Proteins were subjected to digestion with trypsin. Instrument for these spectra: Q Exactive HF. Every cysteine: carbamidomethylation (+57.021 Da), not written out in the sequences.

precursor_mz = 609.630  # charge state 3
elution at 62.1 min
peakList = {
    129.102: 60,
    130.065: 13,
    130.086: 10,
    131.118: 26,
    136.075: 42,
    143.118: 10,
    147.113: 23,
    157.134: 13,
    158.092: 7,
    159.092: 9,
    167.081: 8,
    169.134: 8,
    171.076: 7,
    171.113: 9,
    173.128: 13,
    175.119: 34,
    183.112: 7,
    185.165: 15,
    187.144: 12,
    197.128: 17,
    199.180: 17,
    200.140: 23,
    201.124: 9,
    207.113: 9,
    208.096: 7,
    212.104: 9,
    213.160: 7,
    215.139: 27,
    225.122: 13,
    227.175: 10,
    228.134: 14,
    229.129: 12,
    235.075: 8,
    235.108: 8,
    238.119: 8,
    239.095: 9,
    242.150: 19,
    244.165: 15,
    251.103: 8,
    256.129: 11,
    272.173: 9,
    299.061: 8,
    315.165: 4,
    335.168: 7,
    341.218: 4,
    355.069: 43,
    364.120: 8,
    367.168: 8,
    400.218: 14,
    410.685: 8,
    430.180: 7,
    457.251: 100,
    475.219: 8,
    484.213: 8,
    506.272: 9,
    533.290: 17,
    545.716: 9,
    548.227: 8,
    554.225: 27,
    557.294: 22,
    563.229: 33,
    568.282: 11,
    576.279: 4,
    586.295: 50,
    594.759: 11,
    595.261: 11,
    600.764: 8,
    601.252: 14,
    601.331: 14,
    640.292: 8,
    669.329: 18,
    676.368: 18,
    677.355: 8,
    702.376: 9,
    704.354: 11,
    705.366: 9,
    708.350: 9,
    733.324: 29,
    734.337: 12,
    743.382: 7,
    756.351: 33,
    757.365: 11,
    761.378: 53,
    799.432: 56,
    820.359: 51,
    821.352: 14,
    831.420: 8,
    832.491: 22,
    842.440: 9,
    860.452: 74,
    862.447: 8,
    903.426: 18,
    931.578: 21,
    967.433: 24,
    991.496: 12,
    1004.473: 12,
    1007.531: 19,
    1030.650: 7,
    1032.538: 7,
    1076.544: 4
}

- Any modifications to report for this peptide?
  Yes. To report: oxidation on M11.

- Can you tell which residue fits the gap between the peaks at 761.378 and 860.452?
  The step is 99.074; valine (V) has residue mass 99.068 and matches it.

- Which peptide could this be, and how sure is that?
  KGEEIFGVFSM(ox)EPNAR
How sure: 0.99

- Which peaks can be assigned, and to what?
  158.092 is y1-NH3, 175.119 is y1, 229.129 is y4++, 315.165 is b3, 335.168 is y6-CH4SO++, 367.168 is y6++, 410.685 is y7++, 457.251 is y4, 475.219 is y8-H2O++, 484.213 is y8++, 557.294 is b5, 568.282 is y5-H2O, 586.295 is y5, 669.329 is y6-CH4SO, 676.368 is a6, 704.354 is b6, 733.324 is y6, 734.337 is b13++, 743.382 is b7-H2O, 761.378 is b7, 820.359 is y7, 842.440 is b8-H2O, 860.452 is b8, 903.426 is y8-CH4SO, 967.433 is y8, 1007.531 is b9, 1076.544 is b10-H2O

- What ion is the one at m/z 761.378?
  For m/z 761.378, the assignment is b7: the first 7 residues (KGEEIFG), charge 1+.

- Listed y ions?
  y1, y4, y5, y6, y7 and y8.

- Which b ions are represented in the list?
  b3, b5, b6, b7, b8, b9 and b13.

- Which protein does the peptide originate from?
  type I protein arginine methyltransferase (A0A7M7M1N1), residues 340 to 355 (other genes whose proteins hold it: 2).